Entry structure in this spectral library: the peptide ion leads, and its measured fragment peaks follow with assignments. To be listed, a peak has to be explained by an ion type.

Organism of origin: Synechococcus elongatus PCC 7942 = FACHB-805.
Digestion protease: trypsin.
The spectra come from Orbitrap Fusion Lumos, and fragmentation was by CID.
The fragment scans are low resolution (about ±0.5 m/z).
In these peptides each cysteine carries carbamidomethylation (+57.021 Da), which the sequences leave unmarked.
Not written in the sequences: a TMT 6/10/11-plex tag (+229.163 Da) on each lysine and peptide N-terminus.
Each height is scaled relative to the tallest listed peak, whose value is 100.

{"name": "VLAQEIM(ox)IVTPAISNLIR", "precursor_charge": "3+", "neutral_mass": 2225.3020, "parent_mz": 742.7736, "productMz": [288.24,442.35,493.02,515.84,572.47,602.37,622.00,641.48,642.46,672.63,715.45,770.56,883.56,970.24,984.62,985.67,1026.89,1030.65,1031.58,1083.69,1084.73,1242.73], "h": [4,22,8,61,57,14,59,16,7,100,11,7,96,17,47,22,10,12,8,16,7,5], "assignment": ["y2","b2","y9(2+)","b7(2+)","b8(2+)","y5","b9(2+)","b4","b4+i","y12(2+) or b10(2+)","y6","b5","y8 or b6","b16(2+)","y9","y9+i","b17(2+)","b7","b7+i","y10","y10+i","b9"]}
Match confidence: 0.99

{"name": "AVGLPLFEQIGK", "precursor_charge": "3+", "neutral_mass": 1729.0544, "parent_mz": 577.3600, "productMz": [376.34,377.33,416.36,433.38,434.37,464.49,546.49,547.53,570.47,571.56,592.83,649.63,674.57,678.14,780.54,781.65,927.65,928.67,1056.73], "h": [15,3,7,64,8,7,9,2,9,1,13,100,2,11,7,2,5,2,1], "assignment": ["y1","y1+i","y2-NH3","y2","y2+i","b7(2+)","y3","y3+i","b4","b4+i","b9(2+)","b10(2+)","y4","b11(2+)","b6","b6+i","b7","b7+i","b8"]}
Match confidence: 0.99

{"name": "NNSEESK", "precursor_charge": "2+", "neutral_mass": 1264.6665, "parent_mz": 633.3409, "productMz": [344.18,376.29,458.29,459.32,463.35,464.31,545.38,592.40,593.50,624.64,674.45,675.41,721.49,803.47,804.41,808.46,890.45,905.51,922.54,923.55], "h": [10,39,10,4,63,6,6,19,6,100,15,4,8,23,8,10,5,3,11,6], "assignment": ["b1","y1","b2","b2+i","y2","y2+i","b3","y3","y3+i","precursor-H2O(2+)","b4","b4+i","y4","b5","b5+i","y5","b6","y6-NH3","y6","y6+i"]}
Match confidence: 0.99

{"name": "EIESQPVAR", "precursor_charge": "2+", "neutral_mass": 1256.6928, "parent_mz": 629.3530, "productMz": [331.19,359.27,425.25,442.31,472.30,553.30,573.34,601.38,602.47,620.59,657.40,658.43,688.45,786.36,787.48,788.45,798.47,816.46,817.45,899.62,900.57,995.55,996.51,1012.66,1083.65,1084.58], "h": [23,52,17,30,37,14,13,100,43,94,78,24,20,46,16,16,22,87,34,69,33,23,17,24,31,14], "assignment": ["a1","b1","y4-NH3","y4","b2","y5-NH3","a3","b3","b3+i","precursor-H2O(2+)","y6","y6+i","b4","y7","y7+i","a5","b5-H2O","b5","b5+i","y8","y8+i","b7-NH3","b7-NH3+i","b7","b8","b8+i"]}
Match confidence: 0.99

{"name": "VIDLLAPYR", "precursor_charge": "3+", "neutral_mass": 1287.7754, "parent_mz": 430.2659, "productMz": [218.19,253.72,310.28,335.83,338.24,383.46,392.37,435.29,436.28,506.37,507.31,557.36,619.44,670.55,671.55,783.63,784.60,854.71,855.68], "h": [7,16,9,3,2,3,100,60,11,38,8,6,4,29,8,19,5,3,1], "assignment": ["y3(2+)","y4(2+)","y5(2+)","b4(2+)","y2","b5-H2O(2+)","b5(2+)","y3","y3+i","y4","y4+i","b3","y5","b4","b4+i","b5","b5+i","b6","b6+i"]}
Match confidence: 0.99